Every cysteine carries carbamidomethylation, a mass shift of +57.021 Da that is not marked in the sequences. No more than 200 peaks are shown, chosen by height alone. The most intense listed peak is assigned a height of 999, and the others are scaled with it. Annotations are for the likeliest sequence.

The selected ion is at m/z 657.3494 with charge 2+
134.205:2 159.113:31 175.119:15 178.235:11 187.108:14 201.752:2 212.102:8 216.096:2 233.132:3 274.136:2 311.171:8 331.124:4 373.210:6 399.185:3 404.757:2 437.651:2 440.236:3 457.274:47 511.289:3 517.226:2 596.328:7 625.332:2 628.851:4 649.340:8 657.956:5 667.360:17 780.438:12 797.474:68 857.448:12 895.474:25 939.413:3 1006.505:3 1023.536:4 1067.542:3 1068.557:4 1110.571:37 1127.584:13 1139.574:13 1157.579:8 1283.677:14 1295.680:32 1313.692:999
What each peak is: 1313.692 (precursor); 797.474 (y7); 1110.571 (y10-NH3); 159.113 (a2); 895.474 (y8-NH3); 667.360 (y6-NH3); 175.119 (y1); 187.108 (b2); 1127.584 (y10); 1139.574 (b11); 857.448 (b8); 596.328 (y5-NH3); 1023.536 (y9-NH3); 517.226 (b5); 274.136 (b3)
Candidate: SVSQDLARPNAR
P(correct): 0.90
Not ruled out: none found
PTMs: none; Molecular formula: C53H92N20O19; Theoretical neutral mass: 1312.6848 Da; Precursor error: -0.4 ppm; Intensity explained: 86%; Backbone bonds with an ion: 5 of 11; Protein: Talin-1 isoform X1 (LOC113499982, A0A7E5W6Y1); Location: 1338-1349

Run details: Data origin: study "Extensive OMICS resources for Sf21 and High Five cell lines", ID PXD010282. Species in the dataset: Spodoptera frugiperda and Trichoplusia ni. Sample details: strain: High Five; material: cells; extract: tryptic peptides, high pH reversed-phase prefractionated; method: MaxQuant Andromeda peak list, HCD FTMS. Proteolytic enzyme: trypsin. Note that fragments of known charge are reported as if singly charged.